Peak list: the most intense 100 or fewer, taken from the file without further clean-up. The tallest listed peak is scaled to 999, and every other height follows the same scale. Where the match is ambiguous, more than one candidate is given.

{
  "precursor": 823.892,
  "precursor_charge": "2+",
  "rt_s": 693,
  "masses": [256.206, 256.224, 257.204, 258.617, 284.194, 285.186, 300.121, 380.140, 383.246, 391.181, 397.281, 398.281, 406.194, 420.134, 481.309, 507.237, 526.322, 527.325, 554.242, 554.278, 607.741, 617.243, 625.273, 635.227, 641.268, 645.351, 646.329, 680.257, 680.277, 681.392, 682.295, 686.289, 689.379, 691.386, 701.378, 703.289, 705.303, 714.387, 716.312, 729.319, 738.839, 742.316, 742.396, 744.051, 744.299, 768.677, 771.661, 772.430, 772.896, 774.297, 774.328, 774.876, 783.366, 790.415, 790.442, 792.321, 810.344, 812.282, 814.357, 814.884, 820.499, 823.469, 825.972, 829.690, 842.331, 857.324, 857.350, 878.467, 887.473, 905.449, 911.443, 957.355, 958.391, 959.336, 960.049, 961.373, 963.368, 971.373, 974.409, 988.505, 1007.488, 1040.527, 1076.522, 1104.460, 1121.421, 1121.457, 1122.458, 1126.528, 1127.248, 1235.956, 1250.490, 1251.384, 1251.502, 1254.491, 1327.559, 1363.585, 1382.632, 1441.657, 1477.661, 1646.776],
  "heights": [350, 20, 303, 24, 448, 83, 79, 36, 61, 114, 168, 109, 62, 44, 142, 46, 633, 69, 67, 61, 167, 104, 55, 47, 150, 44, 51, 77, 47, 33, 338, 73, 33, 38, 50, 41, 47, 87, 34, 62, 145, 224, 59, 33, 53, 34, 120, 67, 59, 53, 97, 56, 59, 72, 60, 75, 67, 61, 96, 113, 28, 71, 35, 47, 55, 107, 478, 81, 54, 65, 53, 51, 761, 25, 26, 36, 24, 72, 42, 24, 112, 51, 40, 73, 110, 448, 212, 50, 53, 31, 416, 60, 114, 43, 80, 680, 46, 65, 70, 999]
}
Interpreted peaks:
y3: 391.181
y4: 554.242
y5: 641.268
y6: 742.316
y7: 857.350
y8: 958.391
y9: 1121.457
y10: 1250.490
y11: 1363.585
y11++: 682.295
y12++: 738.839
b2: 284.194
b3: 397.281
b4: 526.322
b5: 689.379
b6: 790.442
b7: 905.449
y10-NH3++: 617.243
b6-H2O: 772.430
b8-H2O: 988.505
a2: 256.206
precursor-H2O++: 814.884
precursor: 1646.776
int LEY: 406.194
b4 M+1: 527.325
y9 M+1: 1122.458
y10 M+1: 1251.502
Best hit: [Carbamidomethyl]-LLLEYTDTSYEDK - likely, 80%
Neutral mass: 1645.769 Da

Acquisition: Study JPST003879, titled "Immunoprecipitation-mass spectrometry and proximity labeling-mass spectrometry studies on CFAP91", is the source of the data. Species of origin: Mus musculus. The sample: method: nanoLC-MS/MS, timsTOF Pro. The peptides come from proteins digested with trypsin.